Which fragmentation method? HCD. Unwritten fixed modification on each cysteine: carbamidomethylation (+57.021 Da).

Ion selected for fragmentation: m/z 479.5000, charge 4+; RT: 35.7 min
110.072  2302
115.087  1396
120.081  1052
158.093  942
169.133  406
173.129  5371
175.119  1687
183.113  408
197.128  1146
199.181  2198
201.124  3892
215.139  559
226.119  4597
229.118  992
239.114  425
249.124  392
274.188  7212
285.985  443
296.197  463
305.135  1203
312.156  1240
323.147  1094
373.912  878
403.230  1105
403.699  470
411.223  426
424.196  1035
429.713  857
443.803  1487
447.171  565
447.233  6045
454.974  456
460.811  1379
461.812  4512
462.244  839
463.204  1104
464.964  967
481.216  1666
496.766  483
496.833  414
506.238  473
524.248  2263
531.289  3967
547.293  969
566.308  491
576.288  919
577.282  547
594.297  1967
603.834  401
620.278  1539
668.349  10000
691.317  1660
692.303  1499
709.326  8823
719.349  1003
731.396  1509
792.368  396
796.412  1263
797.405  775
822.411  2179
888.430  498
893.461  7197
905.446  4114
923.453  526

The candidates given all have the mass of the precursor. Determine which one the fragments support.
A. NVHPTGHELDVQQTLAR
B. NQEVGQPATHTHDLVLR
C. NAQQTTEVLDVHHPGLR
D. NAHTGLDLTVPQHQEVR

The answer is D, NAHTGLDLTVPQHQEVR. Tally of matched b and y ions: 1 for A, 1 for B, 2 for C and 18 for D.

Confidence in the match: very strong
Ions assigned:
175.119 y1
274.188 y2
403.230 y3
531.289 y4
668.349 y5
796.412 y6
893.461 y7
447.233 y7^2+
496.766 y8^2+
547.293 y9^2+
603.834 y10^2+
323.147 b3
424.196 b4
481.216 b5
594.297 b6
709.326 b7
822.411 b8
923.453 b9
305.135 b3-H2O
463.204 b5-H2O
576.288 b6-H2O
691.317 b7-H2O
692.303 b7-NH3
905.446 b9-H2O
158.093 a2
566.308 a6
169.133 int. VP-CO
173.129 int. TV-CO
183.113 int. TV-H2O
197.128 int. VP
201.124 int. TV
215.139 int. LT
226.119 int. PQ
229.118 int. LD
239.114 int. HT
462.244 int. VPQH
620.278 int. PQHQE
719.349 int. PQHQEV
110.072 imm(H)